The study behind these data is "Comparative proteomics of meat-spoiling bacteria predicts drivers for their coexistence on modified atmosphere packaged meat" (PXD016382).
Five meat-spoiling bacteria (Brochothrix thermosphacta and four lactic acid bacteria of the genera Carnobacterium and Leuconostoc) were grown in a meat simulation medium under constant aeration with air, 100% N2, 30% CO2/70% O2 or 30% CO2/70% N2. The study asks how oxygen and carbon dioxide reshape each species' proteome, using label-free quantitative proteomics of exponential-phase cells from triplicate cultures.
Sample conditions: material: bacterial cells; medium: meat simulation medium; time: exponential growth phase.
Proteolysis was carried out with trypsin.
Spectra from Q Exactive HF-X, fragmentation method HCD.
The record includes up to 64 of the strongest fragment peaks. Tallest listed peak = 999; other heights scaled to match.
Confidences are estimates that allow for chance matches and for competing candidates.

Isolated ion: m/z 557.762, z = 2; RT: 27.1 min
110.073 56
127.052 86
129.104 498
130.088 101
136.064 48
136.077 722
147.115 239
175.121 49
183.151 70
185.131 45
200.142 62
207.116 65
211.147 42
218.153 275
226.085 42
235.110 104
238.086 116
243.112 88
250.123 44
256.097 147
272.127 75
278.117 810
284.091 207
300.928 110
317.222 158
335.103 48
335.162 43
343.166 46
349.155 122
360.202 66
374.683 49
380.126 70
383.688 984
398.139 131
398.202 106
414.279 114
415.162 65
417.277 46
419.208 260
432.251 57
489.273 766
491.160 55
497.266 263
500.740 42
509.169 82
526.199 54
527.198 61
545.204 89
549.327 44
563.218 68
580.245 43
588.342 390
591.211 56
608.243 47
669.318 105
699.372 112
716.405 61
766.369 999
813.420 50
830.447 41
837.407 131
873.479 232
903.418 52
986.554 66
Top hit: (+43.01)-AYAPGDHGAGR (prob. 0.80)
Observed mass: 1113.509 Da
Labelled peaks: 175.12 y1; 360.20 y4; 497.27 y5; 669.32 y7; 335.16 y7(2+); 766.37 y8; 383.69 y8(2+); 837.41 y9; 419.21 y9(2+); 500.74 y10(2+); 278.12 b2; 349.16 b3; 374.68 y8-18(2+); 250.12 a2; 207.12 int YA-28; 235.11 int YA; 110.07 immonium H; 136.08 immonium Y